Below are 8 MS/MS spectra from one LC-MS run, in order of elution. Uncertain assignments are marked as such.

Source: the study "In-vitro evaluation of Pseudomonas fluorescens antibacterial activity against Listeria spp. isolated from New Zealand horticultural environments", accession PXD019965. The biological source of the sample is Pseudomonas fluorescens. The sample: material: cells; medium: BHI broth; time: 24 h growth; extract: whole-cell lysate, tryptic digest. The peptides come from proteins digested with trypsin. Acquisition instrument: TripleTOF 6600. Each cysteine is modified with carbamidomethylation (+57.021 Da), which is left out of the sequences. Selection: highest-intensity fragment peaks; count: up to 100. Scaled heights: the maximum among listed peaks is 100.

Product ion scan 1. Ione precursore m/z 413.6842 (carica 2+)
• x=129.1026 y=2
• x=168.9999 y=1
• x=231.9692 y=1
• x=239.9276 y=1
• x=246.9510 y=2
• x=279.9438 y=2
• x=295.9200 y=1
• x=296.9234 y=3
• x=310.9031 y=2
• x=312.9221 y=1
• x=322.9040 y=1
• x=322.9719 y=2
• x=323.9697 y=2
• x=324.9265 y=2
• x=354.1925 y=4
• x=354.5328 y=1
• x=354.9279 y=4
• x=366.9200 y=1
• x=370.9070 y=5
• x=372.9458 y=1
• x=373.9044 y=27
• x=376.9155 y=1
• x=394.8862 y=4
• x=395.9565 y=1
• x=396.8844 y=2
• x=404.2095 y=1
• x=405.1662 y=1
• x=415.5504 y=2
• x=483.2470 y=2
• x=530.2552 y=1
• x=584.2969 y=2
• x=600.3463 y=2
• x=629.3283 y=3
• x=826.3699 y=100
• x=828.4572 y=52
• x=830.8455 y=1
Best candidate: [Gln->pyro-Glu]-QMTGHNR
Chance of being right: 90%
Mass error: -1.6 ppm
Bonds covered: 2 of 6
Protein match: Large ribosomal subunit protein uL16 (rplP, Q3K5Z5)
Position in protein: 12-18
What each peak is: 405.17 -> precursor-17^2, 483.25 -> y4, 584.30 -> y5

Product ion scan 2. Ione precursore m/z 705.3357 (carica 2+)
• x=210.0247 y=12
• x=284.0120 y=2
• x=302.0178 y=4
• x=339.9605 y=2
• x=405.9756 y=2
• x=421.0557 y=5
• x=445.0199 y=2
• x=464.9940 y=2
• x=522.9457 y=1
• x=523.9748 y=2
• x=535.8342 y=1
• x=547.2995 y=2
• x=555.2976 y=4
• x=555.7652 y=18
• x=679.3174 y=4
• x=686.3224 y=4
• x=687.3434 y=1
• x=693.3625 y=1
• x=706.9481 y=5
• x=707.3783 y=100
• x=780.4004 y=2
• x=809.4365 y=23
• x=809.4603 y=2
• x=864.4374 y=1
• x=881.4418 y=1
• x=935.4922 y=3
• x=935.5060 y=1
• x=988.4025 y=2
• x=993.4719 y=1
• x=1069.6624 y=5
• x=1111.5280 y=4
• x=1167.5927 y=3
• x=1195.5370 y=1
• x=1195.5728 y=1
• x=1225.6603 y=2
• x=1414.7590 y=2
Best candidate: LTSDEGKASCVSR
Chance of being right: 90%
Mass error: -3.4 ppm
Bonds covered: 4 of 12
What each peak is: 679.32 -> y6, 864.44 -> y8, 993.47 -> y9, 1195.54 -> y11

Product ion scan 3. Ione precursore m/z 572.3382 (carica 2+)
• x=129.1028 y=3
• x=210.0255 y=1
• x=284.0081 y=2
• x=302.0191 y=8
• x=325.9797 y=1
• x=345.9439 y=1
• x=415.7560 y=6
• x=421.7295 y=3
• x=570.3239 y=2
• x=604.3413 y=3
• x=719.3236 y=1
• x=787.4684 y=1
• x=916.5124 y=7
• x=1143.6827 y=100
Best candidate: VKEVQQTIAK
Chance of being right: 60%
What each peak is: 129.10 -> y1-18, 787.47 -> y7, 916.51 -> y8

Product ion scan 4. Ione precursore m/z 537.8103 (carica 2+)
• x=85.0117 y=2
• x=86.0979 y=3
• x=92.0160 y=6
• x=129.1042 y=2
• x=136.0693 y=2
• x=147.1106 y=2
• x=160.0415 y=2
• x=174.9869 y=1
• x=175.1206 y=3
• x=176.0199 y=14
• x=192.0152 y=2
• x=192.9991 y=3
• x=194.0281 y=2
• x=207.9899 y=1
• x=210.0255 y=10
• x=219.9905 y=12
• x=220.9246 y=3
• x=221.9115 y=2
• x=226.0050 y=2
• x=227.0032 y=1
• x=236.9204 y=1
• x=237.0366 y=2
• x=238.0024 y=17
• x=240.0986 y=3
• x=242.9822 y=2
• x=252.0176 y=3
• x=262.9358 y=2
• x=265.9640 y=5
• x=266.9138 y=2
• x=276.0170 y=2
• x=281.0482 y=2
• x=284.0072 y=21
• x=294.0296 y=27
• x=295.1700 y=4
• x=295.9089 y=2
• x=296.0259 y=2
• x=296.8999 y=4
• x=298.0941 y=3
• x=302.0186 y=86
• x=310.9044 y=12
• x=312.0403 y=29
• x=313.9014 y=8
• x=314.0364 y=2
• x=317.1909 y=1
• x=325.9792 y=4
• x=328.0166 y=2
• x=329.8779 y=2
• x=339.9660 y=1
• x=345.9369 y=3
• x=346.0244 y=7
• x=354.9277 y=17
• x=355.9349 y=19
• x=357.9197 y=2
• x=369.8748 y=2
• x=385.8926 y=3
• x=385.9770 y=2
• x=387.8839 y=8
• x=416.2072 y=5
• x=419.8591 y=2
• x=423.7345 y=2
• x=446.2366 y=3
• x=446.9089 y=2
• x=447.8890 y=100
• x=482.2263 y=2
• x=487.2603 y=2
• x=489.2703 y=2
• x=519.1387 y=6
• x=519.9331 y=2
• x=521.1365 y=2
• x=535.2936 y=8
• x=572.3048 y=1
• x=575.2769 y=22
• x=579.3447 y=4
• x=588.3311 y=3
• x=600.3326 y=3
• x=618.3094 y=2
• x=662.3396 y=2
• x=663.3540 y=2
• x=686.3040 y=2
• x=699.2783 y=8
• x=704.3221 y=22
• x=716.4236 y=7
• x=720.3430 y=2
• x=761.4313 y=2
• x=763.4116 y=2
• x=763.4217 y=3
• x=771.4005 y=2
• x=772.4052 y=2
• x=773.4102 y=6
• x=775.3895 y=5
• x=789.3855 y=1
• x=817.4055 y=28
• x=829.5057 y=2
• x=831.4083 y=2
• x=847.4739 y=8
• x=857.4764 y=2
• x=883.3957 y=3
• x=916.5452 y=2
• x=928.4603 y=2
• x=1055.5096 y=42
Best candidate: ASSIKVAEAAK
Chance of being right: 90%
Mass error: -1.9 ppm
Bonds covered: 7 of 10
What each peak is: 86.10 -> immonium L/I, 147.11 -> y1, 489.27 -> y5, 588.33 -> y6, 716.42 -> y7, 829.51 -> y8, 857.48 -> b9, 916.55 -> y9

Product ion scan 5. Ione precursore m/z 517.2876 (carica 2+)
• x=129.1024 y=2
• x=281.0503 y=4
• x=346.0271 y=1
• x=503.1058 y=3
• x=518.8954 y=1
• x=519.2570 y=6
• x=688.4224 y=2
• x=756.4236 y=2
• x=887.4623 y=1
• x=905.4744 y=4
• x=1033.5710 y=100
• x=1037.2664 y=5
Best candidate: KGELTQVMK
Chance of being right: 90%
Mass error: -3.0 ppm
Bonds covered: 3 of 8
Protein match: Phenylalanine--tRNA ligase alpha subunit (pheS, Q3KEX8)
Position in protein: 35-43
What each peak is: 129.10 -> y1-18, 756.42 -> b7, 887.46 -> b8, 905.47 -> y8, 1033.57 -> precursor

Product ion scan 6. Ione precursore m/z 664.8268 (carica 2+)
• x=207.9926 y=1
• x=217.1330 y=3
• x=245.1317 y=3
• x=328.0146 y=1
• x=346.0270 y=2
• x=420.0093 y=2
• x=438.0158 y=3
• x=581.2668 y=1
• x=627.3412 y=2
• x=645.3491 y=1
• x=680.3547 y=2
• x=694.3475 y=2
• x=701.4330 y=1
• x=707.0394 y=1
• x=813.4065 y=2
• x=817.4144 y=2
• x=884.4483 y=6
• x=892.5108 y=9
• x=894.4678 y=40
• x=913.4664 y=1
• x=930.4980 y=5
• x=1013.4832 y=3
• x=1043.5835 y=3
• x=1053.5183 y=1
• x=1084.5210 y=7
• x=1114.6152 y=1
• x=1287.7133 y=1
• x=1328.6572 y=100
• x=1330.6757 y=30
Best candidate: MLAEAADHLTEK
Chance of being right: 90%
Mass error: -3.9 ppm
Bonds covered: 6 of 11
Protein match: Ribosomal protein uL3 glutamine methyltransferase (prmB, Q3KFJ4)
Position in protein: 237-248
What each peak is: 217.13 -> a2, 245.13 -> b2, 627.34 -> y5, 813.41 -> y7, 884.45 -> y8, 1013.48 -> y9, 1053.52 -> b10, 1084.52 -> y10

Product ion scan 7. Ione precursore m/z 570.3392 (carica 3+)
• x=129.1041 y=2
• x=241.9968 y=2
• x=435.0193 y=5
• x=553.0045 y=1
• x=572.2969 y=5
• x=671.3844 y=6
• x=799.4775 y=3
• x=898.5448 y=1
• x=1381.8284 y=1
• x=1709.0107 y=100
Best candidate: AAGKLLEQVKGQLPTR
Chance of being right: 90%
Mass error: -2.2 ppm
Bonds covered: 4 of 15
What each peak is: 671.38 -> y6, 799.48 -> y7, 898.54 -> y8, 1381.83 -> y12, 1709.01 -> precursor

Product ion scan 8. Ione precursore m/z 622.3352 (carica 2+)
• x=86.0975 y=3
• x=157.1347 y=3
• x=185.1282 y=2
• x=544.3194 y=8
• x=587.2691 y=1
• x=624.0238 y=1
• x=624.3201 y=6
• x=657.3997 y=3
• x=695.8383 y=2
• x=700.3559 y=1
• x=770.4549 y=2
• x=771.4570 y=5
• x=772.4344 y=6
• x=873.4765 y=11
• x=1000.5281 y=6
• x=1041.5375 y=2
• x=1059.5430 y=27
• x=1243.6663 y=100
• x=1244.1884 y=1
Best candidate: ALGETDLGQALR
Chance of being right: 90%
Mass error: -0.8 ppm
Bonds covered: 5 of 11
What each peak is: 86.10 -> immonium L/I, 157.13 -> a2, 185.13 -> b2, 544.32 -> y5, 587.27 -> b6, 657.40 -> y6, 700.36 -> b7, 772.43 -> y7, 873.48 -> y8, 1041.54 -> y10-18, 1059.54 -> y10, 1243.67 -> precursor